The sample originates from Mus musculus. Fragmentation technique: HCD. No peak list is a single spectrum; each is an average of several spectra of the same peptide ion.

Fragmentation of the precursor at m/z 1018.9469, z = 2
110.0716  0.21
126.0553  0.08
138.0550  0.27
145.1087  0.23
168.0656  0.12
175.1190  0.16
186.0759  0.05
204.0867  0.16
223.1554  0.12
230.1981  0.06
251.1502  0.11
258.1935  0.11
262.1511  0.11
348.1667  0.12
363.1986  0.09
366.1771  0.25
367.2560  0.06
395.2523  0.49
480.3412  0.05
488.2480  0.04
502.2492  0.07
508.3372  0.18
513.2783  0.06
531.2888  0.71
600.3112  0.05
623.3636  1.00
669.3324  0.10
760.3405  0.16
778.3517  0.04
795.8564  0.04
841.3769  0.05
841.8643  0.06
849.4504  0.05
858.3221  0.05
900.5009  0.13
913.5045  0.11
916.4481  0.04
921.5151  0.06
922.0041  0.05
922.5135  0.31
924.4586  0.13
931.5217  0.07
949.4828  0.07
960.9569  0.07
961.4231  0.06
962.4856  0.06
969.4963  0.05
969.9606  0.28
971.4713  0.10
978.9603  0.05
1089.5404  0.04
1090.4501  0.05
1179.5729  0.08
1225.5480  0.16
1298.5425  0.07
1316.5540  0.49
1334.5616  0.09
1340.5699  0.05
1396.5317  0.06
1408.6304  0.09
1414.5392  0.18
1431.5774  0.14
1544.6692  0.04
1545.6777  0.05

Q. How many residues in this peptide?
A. 16 amino acid residues.

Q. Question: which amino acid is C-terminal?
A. That is arginine (R).

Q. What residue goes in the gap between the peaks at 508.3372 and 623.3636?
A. The separation is 115.0264, consistent with aspartate (D) at residue mass 115.0269.

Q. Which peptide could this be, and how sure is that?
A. (+144.10)-IHIDPESQDC(+57.02)S(+79.97)PATSR
Confidence: confident
Could also be: none

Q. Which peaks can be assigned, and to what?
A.
immonium H: 110.0716
tag ion: 145.1087
y1: 175.1190
int HI-CO: 223.1554
a1: 230.1981
int HI: 251.1502
b1: 258.1935
y2: 262.1511
y3: 363.1986
int HID: 366.1771
a2: 367.2560
b2: 395.2523
a3: 480.3412
b3: 508.3372
y5-H2O: 513.2783
y5: 531.2888
y6-H3PO4: 600.3112
b4: 623.3636
y7-H3PO4: 760.3405
y7: 858.3221
parent-H3PO4++: 969.9606
y10-H3PO4: 1090.4501
b9: 1179.5729
y12-H3PO4: 1316.5540
y12-H2O: 1396.5317
b11-H3PO4: 1408.6304
y12: 1414.5392
y13-H3PO4: 1431.5774
y14-H3PO4: 1544.6692
y14-H3PO4 M+1: 1545.6777

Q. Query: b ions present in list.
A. b1, b2, b3, b4 and b9.

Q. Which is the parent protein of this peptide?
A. PDZ and LIM domain protein 4 (Pdlim4, P70271), residues 101 to 116.